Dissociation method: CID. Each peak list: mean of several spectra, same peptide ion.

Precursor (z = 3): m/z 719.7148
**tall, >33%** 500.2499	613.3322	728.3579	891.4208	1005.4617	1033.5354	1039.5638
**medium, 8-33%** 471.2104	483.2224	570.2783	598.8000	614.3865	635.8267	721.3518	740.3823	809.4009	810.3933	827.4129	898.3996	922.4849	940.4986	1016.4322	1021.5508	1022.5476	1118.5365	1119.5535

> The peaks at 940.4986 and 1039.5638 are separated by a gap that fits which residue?
The spacing comes out at 99.0652. That corresponds to valine (V), residue mass 99.0684.

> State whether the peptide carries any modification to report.
No modifications to list.

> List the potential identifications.
- GLDVQQVSLVINYDLPNNR	0.99

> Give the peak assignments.
m/z 471.2104: internal-DVQQ
m/z 483.2224: y4-17
m/z 500.2499: y4
m/z 613.3322: y5
m/z 728.3579: y6
m/z 740.3823: b7
m/z 809.4009: b8-18
m/z 810.3933: b8-17
m/z 827.4129: b8
m/z 891.4208: y7
m/z 922.4849: b9-18
m/z 940.4986: b9
m/z 1005.4617: y8
m/z 1021.5508: b10-18
m/z 1022.5476: b10-18 13C
m/z 1039.5638: b10
m/z 1118.5365: y9
m/z 1119.5535: y9 13C

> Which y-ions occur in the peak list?
y4, y5, y6, y7, y8 and y9.